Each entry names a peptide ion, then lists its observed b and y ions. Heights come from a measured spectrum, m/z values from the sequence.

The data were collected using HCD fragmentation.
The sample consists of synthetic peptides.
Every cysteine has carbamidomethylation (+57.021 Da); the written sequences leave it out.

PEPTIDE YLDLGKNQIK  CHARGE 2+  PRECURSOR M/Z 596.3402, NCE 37
147.113 34 y1
260.197 12 y2
277.155 46 b2
344.211 4 y6(2+)
388.255 9 y3
392.182 82 b3
400.753 26 y7(2+)
458.267 21 y8(2+)
502.298 43 y4
514.809 15 y9(2+)
630.393 13 y5
687.415 93 y6
800.499 51 y7
915.526 100 y8
932.484 5 b8
1028.610 16 y9

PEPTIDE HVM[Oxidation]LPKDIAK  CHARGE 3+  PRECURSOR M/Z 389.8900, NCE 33
147.113 100 y1
192.589 3 b3(2+)
218.150 28 y2
237.135 48 b2
331.234 13 y3
336.208 11 y6(2+)
361.705 2 b6(2+)
384.170 34 b3
392.750 2 y7(2+)
419.218 52 b7(2+)
446.261 24 y4
466.268 3 y8(2+)
475.760 9 b8(2+)
497.254 42 b4
574.356 17 y5
594.307 3 b5
671.409 24 y6
722.402 5 b6
784.493 4 y7
837.429 7 b7

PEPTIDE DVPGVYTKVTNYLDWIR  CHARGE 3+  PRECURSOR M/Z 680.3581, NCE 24
175.119 3 y1
215.103 19 b2
312.155 3 b3
369.177 1 b4
468.245 3 b5
474.282 6 y3
589.309 11 y4
590.311 3 y9(2+)
654.359 2 y10(2+)
702.393 9 y5
704.883 5 y11(2+)
786.414 33 y12(2+)
835.949 9 y13(2+)
864.459 22 y14(2+)
865.457 6 y6
912.986 100 y15(2+)
979.500 3 y7
1080.547 2 y8
1179.616 1 y9

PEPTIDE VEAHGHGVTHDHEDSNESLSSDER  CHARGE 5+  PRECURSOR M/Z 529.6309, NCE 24
175.119 2 y1
229.118 4 b2
253.614 2 y4(2+)
297.130 12 y5(2+)
304.162 17 y2
344.662 2 b7(2+)
353.672 4 y6(2+)
419.188 10 y3
444.720 2 b9(2+)
506.221 25 y4
507.887 3 b14(3+)
536.898 5 b15(3+)
574.912 31 b16(3+)
593.253 100 y5
617.926 53 b17(3+)
646.937 41 b18(3+)
688.316 3 b7
706.337 22 y6
761.327 3 b14(2+)
793.369 5 y7
804.843 4 b15(2+)
861.864 9 b16(2+)
926.386 12 b17(2+)
969.902 4 b18(2+)

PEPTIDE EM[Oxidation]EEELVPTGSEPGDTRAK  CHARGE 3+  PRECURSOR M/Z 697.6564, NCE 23
238.153 1 y4(2+)
277.085 4 b2
372.704 6 y7(2+)
406.128 1 b3
437.225 1 y8(2+)
475.299 2 y4
480.741 1 y9(2+)
509.252 2 y10(2+)
535.170 1 b4
559.775 2 y11(2+)
608.302 100 y12(2+)
657.836 23 y13(2+)
664.213 1 b5
714.378 19 y14(2+)
744.400 7 y7
777.297 3 b6
778.899 15 y15(2+)
843.421 9 y16(2+)
873.442 1 y8
876.366 6 b7
907.942 14 y17(2+)
960.474 1 y9
1017.496 1 y10
1118.544 1 y11
1215.596 2 y12
1347.562 1 b12

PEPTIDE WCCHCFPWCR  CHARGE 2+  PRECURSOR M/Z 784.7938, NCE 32
175.119 31 y1
335.150 11 y2
347.117 21 b2
507.148 10 b3
521.229 9 y3
531.723 27 y7(2+)
611.739 21 y8(2+)
618.282 100 y4
644.207 10 b4
691.754 50 y9(2+)
765.350 59 y5
804.237 13 b5
925.381 85 y6
951.306 13 b6
1062.440 52 y7
1222.470 54 y8
1382.501 12 y9

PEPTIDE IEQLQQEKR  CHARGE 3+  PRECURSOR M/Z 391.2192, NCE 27
175.119 28 y1
243.134 24 b2
280.661 2 y4(2+)
303.214 36 y2
344.690 10 y5(2+)
371.193 11 b3
401.233 35 y6(2+)
432.257 22 y3
465.262 45 y7(2+)
529.783 100 y8(2+)
560.315 45 y4
688.374 51 y5
801.458 39 y6

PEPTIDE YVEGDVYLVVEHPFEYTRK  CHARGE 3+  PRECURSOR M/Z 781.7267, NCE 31
147.113 60 y1
263.139 87 b2
284.166 12 y4(2+)
392.182 18 b3
470.748 12 y7(2+)
539.277 19 y8(2+)
564.230 20 b5
567.325 17 y4
653.333 13 y10(2+)
702.867 37 y11(2+)
759.409 38 y12(2+)
840.941 45 y13(2+)
843.436 18 y6
890.475 20 y14(2+)
940.489 85 y7
976.499 39 y16(2+)
1041.021 100 y17(2+)
1077.548 53 y8
1206.590 39 y9
1266.625 39 b11
1305.659 38 y10
1404.727 28 y11

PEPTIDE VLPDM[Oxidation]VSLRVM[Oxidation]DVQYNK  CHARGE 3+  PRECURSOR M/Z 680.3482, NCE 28
147.113 5 y1
213.160 19 b2
261.156 8 y2
424.219 8 y3
552.278 4 y4
572.275 1 b5
584.793 3 y9(2+)
641.335 4 y10(2+)
651.346 10 y5
671.343 1 b6
684.851 20 y11(2+)
734.385 16 y12(2+)
766.373 2 y6
807.903 24 y13(2+)
808.413 12 b14(2+)
865.416 31 y14(2+)
913.942 100 y15(2+)
970.484 1 y16(2+)
1012.477 1 y8
1168.578 1 y9
1368.694 1 y11